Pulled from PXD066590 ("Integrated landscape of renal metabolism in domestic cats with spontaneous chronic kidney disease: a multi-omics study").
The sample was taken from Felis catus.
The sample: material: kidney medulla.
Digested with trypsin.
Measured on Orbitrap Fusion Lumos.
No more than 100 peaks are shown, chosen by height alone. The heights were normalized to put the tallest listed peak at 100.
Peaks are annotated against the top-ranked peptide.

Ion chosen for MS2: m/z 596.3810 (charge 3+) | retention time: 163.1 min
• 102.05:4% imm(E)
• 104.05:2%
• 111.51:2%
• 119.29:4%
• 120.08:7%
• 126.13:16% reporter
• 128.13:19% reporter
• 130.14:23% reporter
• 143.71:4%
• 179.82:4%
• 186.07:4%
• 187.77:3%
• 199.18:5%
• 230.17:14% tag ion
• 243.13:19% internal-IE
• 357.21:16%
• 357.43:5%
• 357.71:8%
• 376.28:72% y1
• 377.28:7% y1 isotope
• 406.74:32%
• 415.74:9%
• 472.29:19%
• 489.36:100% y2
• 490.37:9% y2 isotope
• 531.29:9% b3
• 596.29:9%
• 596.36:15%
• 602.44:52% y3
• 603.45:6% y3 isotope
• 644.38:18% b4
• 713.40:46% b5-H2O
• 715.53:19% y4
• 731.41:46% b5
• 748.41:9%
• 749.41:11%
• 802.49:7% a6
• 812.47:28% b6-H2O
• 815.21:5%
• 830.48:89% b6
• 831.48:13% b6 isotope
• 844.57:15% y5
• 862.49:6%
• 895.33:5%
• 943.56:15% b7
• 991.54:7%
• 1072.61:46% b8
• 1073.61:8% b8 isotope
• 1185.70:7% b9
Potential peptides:
1. (+229.16)-TEALSVIELLLK(+229.16): firm, 99%
Modifications: a TMT 6/10/11-plex tag on the N-terminus and a TMT 6/10/11-plex tag on K12
Chemical formula: C77[13C]8H149N15[15N]2O23
Bond coverage: 9 of 11
Source protein: Ecm29 proteasome adaptor and scaffold (ECPAS, A0ABI7WG39)
Position in protein: 1785-1796
Organism: Felis catus
Observed mass: 1786.121 Da
Stretches of unproven order: T1-A3